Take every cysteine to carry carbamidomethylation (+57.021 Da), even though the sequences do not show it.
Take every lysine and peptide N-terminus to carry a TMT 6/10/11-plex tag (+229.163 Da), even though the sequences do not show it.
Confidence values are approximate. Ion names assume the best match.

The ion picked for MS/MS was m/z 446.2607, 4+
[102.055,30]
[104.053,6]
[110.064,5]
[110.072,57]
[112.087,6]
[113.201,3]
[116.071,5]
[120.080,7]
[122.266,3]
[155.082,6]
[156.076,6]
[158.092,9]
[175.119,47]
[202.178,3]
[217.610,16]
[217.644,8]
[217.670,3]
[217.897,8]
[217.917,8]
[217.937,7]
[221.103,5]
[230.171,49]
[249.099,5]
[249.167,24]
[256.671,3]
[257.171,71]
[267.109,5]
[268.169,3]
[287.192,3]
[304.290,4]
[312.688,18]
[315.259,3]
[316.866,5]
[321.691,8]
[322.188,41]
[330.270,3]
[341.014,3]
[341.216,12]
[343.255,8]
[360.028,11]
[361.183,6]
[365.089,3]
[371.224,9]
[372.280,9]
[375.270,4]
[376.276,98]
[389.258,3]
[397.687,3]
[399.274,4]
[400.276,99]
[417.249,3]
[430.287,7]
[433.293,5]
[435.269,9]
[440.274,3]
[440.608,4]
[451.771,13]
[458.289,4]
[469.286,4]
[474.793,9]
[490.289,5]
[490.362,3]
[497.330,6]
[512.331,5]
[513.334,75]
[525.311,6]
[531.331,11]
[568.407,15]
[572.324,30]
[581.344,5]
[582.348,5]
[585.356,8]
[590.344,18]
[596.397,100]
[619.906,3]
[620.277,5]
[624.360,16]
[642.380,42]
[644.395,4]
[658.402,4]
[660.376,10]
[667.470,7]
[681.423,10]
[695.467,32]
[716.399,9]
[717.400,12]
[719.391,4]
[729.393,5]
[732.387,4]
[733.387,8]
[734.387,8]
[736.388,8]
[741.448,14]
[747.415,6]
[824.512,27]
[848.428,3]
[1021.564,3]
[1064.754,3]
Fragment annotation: 102.055: imm. E | 110.072: imm. H | 230.171: intact tag | 257.171: y2^2 | 315.259: a1 | 316.866: y7^3 | 341.216: y4^2 | 343.255: b1 | 376.276: y1 | 430.287: b2 | 474.793: y7^2 | 513.334: y2 | 531.331: b3 | 660.376: b4 | 681.423: y4 | 729.393: b5-18 | 747.415: b5
Candidate: ISTESSPGLPAHK
Chance of being right: 99%
Not ruled out: none
Mods: only the fixed ones
Monoisotopic mass: 1781.0089 Da
Share of listed intensity explained: 34%
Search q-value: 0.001
Source protein: Synaptotagmin-like protein 4 (Sytl4, Q8VHQ7)
Residues the ladder does not order: P7-L9, P10-A11
Likely interfering peptide: GIPVVEHK [z=3] - 400.276: b2 | 497.330: b3 | 596.397: b4 | 642.380: y3 | 695.467: b5 | 741.448: y4 | 824.512: b6

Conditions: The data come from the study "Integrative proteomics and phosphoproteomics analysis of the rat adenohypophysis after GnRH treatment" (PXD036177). Species sampled: Rattus norvegicus. Recorded for this sample: material: adenohypophysis; multiplexed conditions: negative control and GnRH (gonadorelin) treated. Protein cleavage by trypsin. Peptides were fragmented with HCD and the spectra were recorded on Q Exactive HF.